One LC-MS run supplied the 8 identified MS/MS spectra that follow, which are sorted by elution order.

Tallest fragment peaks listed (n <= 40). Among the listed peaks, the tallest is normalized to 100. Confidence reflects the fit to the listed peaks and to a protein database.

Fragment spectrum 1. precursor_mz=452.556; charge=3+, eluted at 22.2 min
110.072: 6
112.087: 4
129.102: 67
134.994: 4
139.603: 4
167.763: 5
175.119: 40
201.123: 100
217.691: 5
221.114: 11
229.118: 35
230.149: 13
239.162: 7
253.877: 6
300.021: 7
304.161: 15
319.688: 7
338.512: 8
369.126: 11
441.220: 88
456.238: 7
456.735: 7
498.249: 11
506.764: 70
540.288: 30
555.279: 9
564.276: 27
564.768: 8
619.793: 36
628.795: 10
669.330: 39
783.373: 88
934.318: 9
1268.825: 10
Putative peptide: VEDTKNEVHER (confidence 0.99)
PTMs: none | Theoretical neutral mass: 1354.6477 Da | Source protein: Carbonyl reductase [NADPH] 3 (CBR3, O75828) | Measured neutral mass: 1354.646 Da
Assigned peaks:
110.072: 6 "imm. H"
112.087: 4 "imm. R-NH3"
129.102: 67 "?"
134.994: 4 "?"
139.603: 4 "?"
167.763: 5 "?"
175.119: 40 "y1"
201.123: 100 "a2"
217.691: 5 "?"
221.114: 11 "y3^2+"
229.118: 35 "b2"
230.149: 13 "internal TK"
239.162: 7 "?"
253.877: 6 "?"
300.021: 7 "?"
304.161: 15 "y2"
319.688: 7 "?"
338.512: 8 "?"
369.126: 11 "?"
441.220: 88 "y3"
456.238: 7 "y7^2+"
456.735: 7 "?"
498.249: 11 "y8-NH3^2+"
506.764: 70 "y8^2+"
540.288: 30 "y4"
555.279: 9 "b5-H2O"
564.276: 27 "y9^2+"
564.768: 8 "?"
619.793: 36 "y10-H2O^2+"
628.795: 10 "y10^2+"
669.330: 39 "y5"
783.373: 88 "y6"
934.318: 9 "?"
1268.825: 10 "?"

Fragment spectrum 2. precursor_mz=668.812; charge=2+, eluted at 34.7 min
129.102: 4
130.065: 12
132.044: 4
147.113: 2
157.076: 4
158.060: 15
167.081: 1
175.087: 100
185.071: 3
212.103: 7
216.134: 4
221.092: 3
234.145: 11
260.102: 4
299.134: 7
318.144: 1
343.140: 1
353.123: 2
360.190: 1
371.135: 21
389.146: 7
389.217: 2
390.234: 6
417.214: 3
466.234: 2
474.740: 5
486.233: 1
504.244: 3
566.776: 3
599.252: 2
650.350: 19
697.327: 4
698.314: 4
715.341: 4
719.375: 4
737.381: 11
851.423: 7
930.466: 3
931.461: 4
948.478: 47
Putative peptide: [Acetyl]-C[Carbamidomethyl]WPNSFKNNK (confidence 0.99)
PTMs: acetylation on the N-terminus and carbamidomethylation on C1 | Theoretical neutral mass: 1335.6030 Da | Measured neutral mass: 1335.609 Da
Assigned peaks:
129.102: 4 "?"
130.065: 12 "?"
132.044: 4 "?"
147.113: 2 "?"
157.076: 4 "?"
158.060: 15 "?"
167.081: 1 "?"
175.087: 100 "?"
185.071: 3 "?"
212.103: 7 "?"
216.134: 4 "?"
221.092: 3 "?"
234.145: 11 "?"
260.102: 4 "?"
299.134: 7 "?"
318.144: 1 "?"
343.140: 1 "?"
353.123: 2 "?"
360.190: 1 "y6-H2O^2+"
371.135: 21 "?"
389.146: 7 "?"
389.217: 2 "?"
390.234: 6 "?"
417.214: 3 "y7-H2O^2+"
466.234: 2 "?"
474.740: 5 "y8^2+"
486.233: 1 "?"
504.244: 3 "internal FKNN"
566.776: 3 "?"
599.252: 2 "?"
650.350: 19 "y5"
697.327: 4 "?"
698.314: 4 "?"
715.341: 4 "?"
719.375: 4 "y6-H2O"
737.381: 11 "y6"
851.423: 7 "y7"
930.466: 3 "y8-H2O"
931.461: 4 "?"
948.478: 47 "y8"

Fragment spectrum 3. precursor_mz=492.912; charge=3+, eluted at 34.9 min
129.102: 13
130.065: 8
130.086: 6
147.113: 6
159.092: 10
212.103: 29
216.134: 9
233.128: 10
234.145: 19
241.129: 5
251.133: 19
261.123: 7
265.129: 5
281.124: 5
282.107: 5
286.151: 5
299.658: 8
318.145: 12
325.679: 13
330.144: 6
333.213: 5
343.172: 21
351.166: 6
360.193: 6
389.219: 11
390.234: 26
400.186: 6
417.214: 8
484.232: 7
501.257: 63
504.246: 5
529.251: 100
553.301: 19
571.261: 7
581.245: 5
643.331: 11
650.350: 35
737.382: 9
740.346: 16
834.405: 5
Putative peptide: REGWPNSPYGVSK (confidence 0.99)
PTMs: none | Theoretical neutral mass: 1475.7157 Da | Source protein: Carbonyl reductase [NADPH] 3 (CBR3, O75828) | Measured neutral mass: 1475.714 Da
Assigned peaks:
129.102: 13 "y1-H2O"
130.065: 8 "?"
130.086: 6 "y1-NH3"
147.113: 6 "y1"
159.092: 10 "imm. W"
212.103: 29 "internal PN"
216.134: 9 "y2-H2O"
233.128: 10 "internal PY-CO"
234.145: 19 "y2"
241.129: 5 "?"
251.133: 19 "?"
261.123: 7 "internal PY"
265.129: 5 "b4^2+"
281.124: 5 "?"
282.107: 5 "?"
286.151: 5 "b2"
299.658: 8 "?"
318.145: 12 "internal PYG"
325.679: 13 "y6^2+"
330.144: 6 "?"
333.213: 5 "y3"
343.172: 21 "b3"
351.166: 6 "?"
360.193: 6 "y7-H2O^2+"
389.219: 11 "?"
390.234: 26 "y4"
400.186: 6 "?"
417.214: 8 "y8-H2O^2+"
484.232: 7 "?"
501.257: 63 "a4"
504.246: 5 "internal PYGVS"
529.251: 100 "b4"
553.301: 19 "y5"
571.261: 7 "?"
581.245: 5 "?"
643.331: 11 "?"
650.350: 35 "y6"
737.382: 9 "y7"
740.346: 16 "b6"
834.405: 5 "y8-NH3"

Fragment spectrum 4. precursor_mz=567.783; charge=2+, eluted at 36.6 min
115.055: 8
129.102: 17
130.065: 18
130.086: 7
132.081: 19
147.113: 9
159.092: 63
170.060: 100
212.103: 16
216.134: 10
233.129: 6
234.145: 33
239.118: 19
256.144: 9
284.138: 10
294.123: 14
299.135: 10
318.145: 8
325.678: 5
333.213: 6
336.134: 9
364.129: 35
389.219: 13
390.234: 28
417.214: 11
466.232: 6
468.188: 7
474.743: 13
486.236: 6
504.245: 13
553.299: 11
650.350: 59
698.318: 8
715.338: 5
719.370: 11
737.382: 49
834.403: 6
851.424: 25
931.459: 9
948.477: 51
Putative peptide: WPNSPYGVSK (confidence 0.99)
PTMs: none | Theoretical neutral mass: 1133.5506 Da | Source protein: Carbonyl reductase [NADPH] 3 (CBR3, O75828) | Measured neutral mass: 1133.551 Da
Assigned peaks:
115.055: 8 "?"
129.102: 17 "y1-H2O"
130.065: 18 "?"
130.086: 7 "y1-NH3"
132.081: 19 "?"
147.113: 9 "y1"
159.092: 63 "imm. W"
170.060: 100 "?"
212.103: 16 "internal PN"
216.134: 10 "y2-H2O"
233.129: 6 "?"
234.145: 33 "y2"
239.118: 19 "?"
256.144: 9 "a2"
284.138: 10 "b2"
294.123: 14 "?"
299.135: 10 "internal PNS"
318.145: 8 "internal PYG"
325.678: 5 "y6^2+"
333.213: 6 "y3"
336.134: 9 "?"
364.129: 35 "?"
389.219: 13 "?"
390.234: 28 "y4"
417.214: 11 "y8-H2O^2+"
466.232: 6 "y9-NH3^2+"
468.188: 7 "b4-NH3"
474.743: 13 "y9^2+"
486.236: 6 "?"
504.245: 13 "internal PYGVS"
553.299: 11 "y5"
650.350: 59 "y6"
698.318: 8 "?"
715.338: 5 "?"
719.370: 11 "y7-H2O"
737.382: 49 "y7"
834.403: 6 "y8-NH3"
851.424: 25 "y8"
931.459: 9 "y9-NH3"
948.477: 51 "y9"

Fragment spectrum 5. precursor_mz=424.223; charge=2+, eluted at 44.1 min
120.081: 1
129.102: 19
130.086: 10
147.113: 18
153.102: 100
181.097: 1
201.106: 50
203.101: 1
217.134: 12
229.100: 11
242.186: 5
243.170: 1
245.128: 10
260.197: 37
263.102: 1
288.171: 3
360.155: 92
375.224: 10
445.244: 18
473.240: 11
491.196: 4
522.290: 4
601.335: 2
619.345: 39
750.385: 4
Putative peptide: PMPFDIK (confidence 0.99)
PTMs: none | Theoretical neutral mass: 846.4310 Da | Source protein: Carbonyl reductase [NADPH] 3 (CBR3, O75828) | Measured neutral mass: 846.431 Da
Assigned peaks:
120.081: 1 "imm. F"
129.102: 19 "y1-H2O"
130.086: 10 "y1-NH3"
147.113: 18 "y1"
153.102: 100 "?"
181.097: 1 "?"
201.106: 50 "a2"
203.101: 1 "?"
217.134: 12 "internal PF-CO"
229.100: 11 "b2"
242.186: 5 "y2-H2O"
243.170: 1 "y2-NH3"
245.128: 10 "internal PF"
260.197: 37 "y2"
263.102: 1 "internal FD"
288.171: 3 "?"
360.155: 92 "internal PFD"
375.224: 10 "y3"
445.244: 18 "?"
473.240: 11 "internal PFDI"
491.196: 4 "internal MPFD"
522.290: 4 "y4"
601.335: 2 "y5-H2O"
619.345: 39 "y5"
750.385: 4 "y6"

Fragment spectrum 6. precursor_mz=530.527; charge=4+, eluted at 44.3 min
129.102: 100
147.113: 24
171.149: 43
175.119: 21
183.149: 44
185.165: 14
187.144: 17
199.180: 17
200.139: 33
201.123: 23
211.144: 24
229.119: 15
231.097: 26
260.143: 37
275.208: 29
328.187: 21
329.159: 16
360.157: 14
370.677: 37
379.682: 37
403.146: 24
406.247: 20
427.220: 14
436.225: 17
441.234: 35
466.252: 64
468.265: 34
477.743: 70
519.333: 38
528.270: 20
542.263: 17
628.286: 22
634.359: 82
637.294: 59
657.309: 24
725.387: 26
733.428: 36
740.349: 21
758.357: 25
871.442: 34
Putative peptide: RFHSETLTEGDLVDLMKK (confidence 0.99)
PTMs: none | Theoretical neutral mass: 2118.0779 Da | Source protein: Carbonyl reductase [NADPH] 3 (CBR3, O75828) | Measured neutral mass: 2118.079 Da
Assigned peaks:
129.102: 100 "y1-H2O"
147.113: 24 "y1"
171.149: 43 "?"
175.119: 21 "?"
183.149: 44 "?"
185.165: 14 "?"
187.144: 17 "?"
199.180: 17 "?"
200.139: 33 "?"
201.123: 23 "internal DL-CO"
211.144: 24 "?"
229.119: 15 "internal DL"
231.097: 26 "internal ET"
260.143: 37 "internal MK"
275.208: 29 "y2"
328.187: 21 "internal DLV"
329.159: 16 "b5^2+"
360.157: 14 "internal DLM"
370.677: 37 "b6-H2O^2+"
379.682: 37 "b6^2+"
403.146: 24 "internal TEGD"
406.247: 20 "y3"
427.220: 14 "b7-H2O^2+"
436.225: 17 "b7^2+"
441.234: 35 "b3"
466.252: 64 "?"
468.265: 34 "?"
477.743: 70 "b8-H2O^2+"
519.333: 38 "y4"
528.270: 20 "b4"
542.263: 17 "b9-H2O^2+"
628.286: 22 "b11-H2O^2+"
634.359: 82 "y5"
637.294: 59 "b11^2+"
657.309: 24 "b5"
725.387: 26 "?"
733.428: 36 "y6"
740.349: 21 "b6-H2O"
758.357: 25 "b6"
871.442: 34 "b7"

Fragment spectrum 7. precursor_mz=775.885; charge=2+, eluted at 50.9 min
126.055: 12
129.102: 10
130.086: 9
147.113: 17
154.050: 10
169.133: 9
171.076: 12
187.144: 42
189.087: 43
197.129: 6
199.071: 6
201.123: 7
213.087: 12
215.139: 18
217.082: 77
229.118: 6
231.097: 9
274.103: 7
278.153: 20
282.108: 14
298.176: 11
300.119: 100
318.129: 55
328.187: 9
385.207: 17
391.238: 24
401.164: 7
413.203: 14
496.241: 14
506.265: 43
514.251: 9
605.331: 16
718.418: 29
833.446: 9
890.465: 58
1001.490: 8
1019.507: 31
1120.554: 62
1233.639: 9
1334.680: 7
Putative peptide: SETLTEGDLVDLMK (confidence 0.99)
PTMs: none | Theoretical neutral mass: 1549.7545 Da | Source protein: Carbonyl reductase [NADPH] 3 (CBR3, O75828) | Measured neutral mass: 1549.755 Da
Assigned peaks:
126.055: 12 "?"
129.102: 10 "y1-H2O"
130.086: 9 "y1-NH3"
147.113: 17 "y1"
154.050: 10 "?"
169.133: 9 "?"
171.076: 12 "?"
187.144: 42 "internal TL-CO"
189.087: 43 "a2"
197.129: 6 "internal TL-H2O"
199.071: 6 "b2-H2O"
201.123: 7 "internal DL-CO"
213.087: 12 "internal ET-H2O"
215.139: 18 "internal TL"
217.082: 77 "b2"
229.118: 6 "internal DL"
231.097: 9 "internal ET"
274.103: 7 "?"
278.153: 20 "y2"
282.108: 14 "?"
298.176: 11 "?"
300.119: 100 "b3-H2O"
318.129: 55 "b3"
328.187: 9 "internal DLV"
385.207: 17 "internal GDLV"
391.238: 24 "y3"
401.164: 7 "?"
413.203: 14 "b4-H2O"
496.241: 14 "?"
506.265: 43 "y4"
514.251: 9 "b5-H2O"
605.331: 16 "y5"
718.418: 29 "y6"
833.446: 9 "y7"
890.465: 58 "y8"
1001.490: 8 "y9-H2O"
1019.507: 31 "y9"
1120.554: 62 "y10"
1233.639: 9 "y11"
1334.680: 7 "y12"

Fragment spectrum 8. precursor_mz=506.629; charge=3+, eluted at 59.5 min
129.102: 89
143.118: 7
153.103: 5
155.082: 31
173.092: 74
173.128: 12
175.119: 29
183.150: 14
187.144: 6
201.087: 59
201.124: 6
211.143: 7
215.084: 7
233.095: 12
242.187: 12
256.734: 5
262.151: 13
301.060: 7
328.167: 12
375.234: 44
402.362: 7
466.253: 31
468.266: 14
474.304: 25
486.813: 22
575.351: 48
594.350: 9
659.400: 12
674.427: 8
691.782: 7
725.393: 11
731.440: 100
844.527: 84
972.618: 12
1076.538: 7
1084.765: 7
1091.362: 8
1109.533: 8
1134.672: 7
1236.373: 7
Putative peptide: [Acetyl]-PYGVSKLGVTVLSR (confidence 0.99)
PTMs: acetylation on the N-terminus | Theoretical neutral mass: 1516.8613 Da | Source protein: Carbonyl reductase [NADPH] 3 (CBR3, O75828) | Measured neutral mass: 1516.865 Da
Assigned peaks:
129.102: 89 "?"
143.118: 7 "?"
153.103: 5 "?"
155.082: 31 "?"
173.092: 74 "?"
173.128: 12 "internal VT-CO"
175.119: 29 "y1"
183.150: 14 "?"
187.144: 6 "?"
201.087: 59 "?"
201.124: 6 "internal VT"
211.143: 7 "?"
215.084: 7 "?"
233.095: 12 "?"
242.187: 12 "internal KL"
256.734: 5 "?"
262.151: 13 "y2"
301.060: 7 "?"
328.167: 12 "?"
375.234: 44 "y3"
402.362: 7 "?"
466.253: 31 "?"
468.266: 14 "?"
474.304: 25 "y4"
486.813: 22 "y9^2+"
575.351: 48 "y5"
594.350: 9 "?"
659.400: 12 "?"
674.427: 8 "y6"
691.782: 7 "?"
725.393: 11 "?"
731.440: 100 "y7"
844.527: 84 "y8"
972.618: 12 "y9"
1076.538: 7 "?"
1084.765: 7 "?"
1091.362: 8 "?"
1109.533: 8 "?"
1134.672: 7 "?"
1236.373: 7 "?"

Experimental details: Origin (species): Homo sapiens. The fragments were produced by HCD.